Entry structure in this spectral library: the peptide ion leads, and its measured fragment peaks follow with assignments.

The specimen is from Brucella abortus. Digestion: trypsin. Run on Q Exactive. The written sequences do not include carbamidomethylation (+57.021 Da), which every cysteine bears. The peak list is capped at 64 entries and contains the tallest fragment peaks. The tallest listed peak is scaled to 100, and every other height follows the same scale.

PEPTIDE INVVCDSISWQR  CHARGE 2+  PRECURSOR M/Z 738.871
171.1498: 3
175.1197: 14 (y1)
183.1238: 9
185.1288: 3
186.1234: 3 (internal-NV-CO)
187.1079: 3
211.1180: 12
214.1185: 6 (internal-NV)
228.1348: 92 (b2)
246.1278: 6
257.1403: 11
282.1810: 4
283.1405: 3
285.1352: 19
299.1856: 5
300.1530: 14
303.1776: 6 (y2)
313.1874: 3 (internal-NVV)
327.2032: 40 (b3)
343.1634: 3
345.1591: 2
366.1930: 14
368.2282: 3
381.2307: 7
384.2030: 6
396.2247: 8
456.2428: 6
481.3171: 3
489.2581: 8 (y3)
495.2935: 3
535.2476: 2
543.2937: 2
576.2894: 21 (y4)
600.3065: 12
682.3846: 3
689.3737: 7 (y5)
713.3968: 6
761.3427: 28
776.4058: 30 (y6)
869.4841: 13
891.4351: 28 (y7)
892.4261: 7
908.4136: 28
967.5134: 3
968.5554: 10
1021.4808: 6
1031.5062: 2
1033.4530: 3 (y8-H2O)
1034.4456: 3 (y8-NH3)
1051.4645: 100 (y8)
1078.5240: 33
1091.5345: 17
1092.5377: 33
1150.5342: 66 (y9)
1190.5890: 6
1191.6127: 17
1192.5980: 8
1249.5957: 26 (y10)
1266.7019: 6
1267.7308: 3
1292.6086: 6
1338.6670: 8
1363.6421: 3 (y11)
1374.6027: 7
Certainty: high